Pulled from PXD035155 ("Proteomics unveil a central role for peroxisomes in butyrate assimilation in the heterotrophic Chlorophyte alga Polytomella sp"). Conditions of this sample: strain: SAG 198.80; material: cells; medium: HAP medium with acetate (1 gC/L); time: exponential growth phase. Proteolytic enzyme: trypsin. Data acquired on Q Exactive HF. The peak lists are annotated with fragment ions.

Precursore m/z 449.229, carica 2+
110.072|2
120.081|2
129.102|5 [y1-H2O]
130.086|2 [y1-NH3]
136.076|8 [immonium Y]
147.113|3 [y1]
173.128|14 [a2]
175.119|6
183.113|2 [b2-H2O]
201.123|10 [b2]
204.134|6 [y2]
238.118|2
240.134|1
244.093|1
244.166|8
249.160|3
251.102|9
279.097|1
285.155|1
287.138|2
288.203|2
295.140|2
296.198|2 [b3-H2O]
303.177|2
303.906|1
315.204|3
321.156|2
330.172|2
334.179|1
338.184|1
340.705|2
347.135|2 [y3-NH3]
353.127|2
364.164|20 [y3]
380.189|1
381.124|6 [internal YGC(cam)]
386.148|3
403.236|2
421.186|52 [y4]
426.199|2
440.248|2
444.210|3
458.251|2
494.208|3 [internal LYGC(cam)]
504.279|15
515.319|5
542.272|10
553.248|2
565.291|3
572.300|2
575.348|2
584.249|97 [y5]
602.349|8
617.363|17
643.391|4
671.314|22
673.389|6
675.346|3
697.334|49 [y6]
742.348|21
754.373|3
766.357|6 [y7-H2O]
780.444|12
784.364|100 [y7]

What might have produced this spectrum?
{"ISLYGC(cam)GK": "firm, 99%"}
Likely interfering peptide: VTGGEVGAASSLAPK/3 at m/z 448.58, with 244.166 -> y2, 315.204 -> y3, 444.210 -> b5, 515.319 -> y5, 602.349 -> y6, 673.389 -> y7